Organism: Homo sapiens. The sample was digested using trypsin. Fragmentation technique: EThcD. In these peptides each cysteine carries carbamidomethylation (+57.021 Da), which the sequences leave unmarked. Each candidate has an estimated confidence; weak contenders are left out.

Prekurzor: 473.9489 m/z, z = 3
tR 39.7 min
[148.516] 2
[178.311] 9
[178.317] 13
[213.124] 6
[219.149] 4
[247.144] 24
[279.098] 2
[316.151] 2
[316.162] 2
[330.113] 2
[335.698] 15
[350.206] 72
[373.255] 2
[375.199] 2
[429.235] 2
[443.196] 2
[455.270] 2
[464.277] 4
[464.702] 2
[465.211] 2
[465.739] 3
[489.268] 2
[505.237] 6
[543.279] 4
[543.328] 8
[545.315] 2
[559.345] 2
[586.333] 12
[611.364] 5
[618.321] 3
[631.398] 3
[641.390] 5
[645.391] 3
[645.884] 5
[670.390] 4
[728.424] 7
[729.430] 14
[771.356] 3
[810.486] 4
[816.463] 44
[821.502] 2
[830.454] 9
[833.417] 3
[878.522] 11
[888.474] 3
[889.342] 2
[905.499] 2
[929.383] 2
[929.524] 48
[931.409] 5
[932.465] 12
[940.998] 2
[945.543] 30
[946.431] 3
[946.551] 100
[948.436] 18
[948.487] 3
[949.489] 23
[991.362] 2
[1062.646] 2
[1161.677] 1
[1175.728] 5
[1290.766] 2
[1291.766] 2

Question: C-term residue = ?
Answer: Lysine, symbol K.

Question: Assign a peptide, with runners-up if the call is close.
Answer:
1. NKITHLPGALLDK (0.99)

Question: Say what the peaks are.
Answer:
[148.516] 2 ?
[178.311] 9 ?
[178.317] 13 ?
[213.124] 6 ?
[219.149] 4 ?
[247.144] 24 ?
[279.098] 2 ?
[316.151] 2 ?
[316.162] 2 ?
[330.113] 2 ?
[335.698] 15 ?
[350.206] 72 ?
[373.255] 2 c3
[375.199] 2 ?
[429.235] 2 ?
[443.196] 2 ?
[455.270] 2 ?
[464.277] 4 ?
[464.702] 2 ?
[465.211] 2 ?
[465.739] 3 ?
[489.268] 2 ?
[505.237] 6 ?
[543.279] 4 ?
[543.328] 8 z5
[545.315] 2 ?
[559.345] 2 y5
[586.333] 12 ?
[611.364] 5 c5
[618.321] 3 ?
[631.398] 3 ?
[641.390] 5 ?
[645.391] 3 z12(2+)
[645.884] 5 c12(2+)
[670.390] 4 ?
[728.424] 7 ?
[729.430] 14 ?
[771.356] 3 ?
[810.486] 4 z8
[816.463] 44 ?
[821.502] 2 c7
[830.454] 9 ?
[833.417] 3 ?
[878.522] 11 c8
[888.474] 3 ?
[889.342] 2 ?
[905.499] 2 ?
[929.383] 2 ?
[929.524] 48 ?
[931.409] 5 ?
[932.465] 12 ?
[940.998] 2 ?
[945.543] 30 ?
[946.431] 3 ?
[946.551] 100 ?
[948.436] 18 ?
[948.487] 3 ?
[949.489] 23 ?
[991.362] 2 ?
[1062.646] 2 c10
[1161.677] 1 z11
[1175.728] 5 c11
[1290.766] 2 c12
[1291.766] 2 c12+i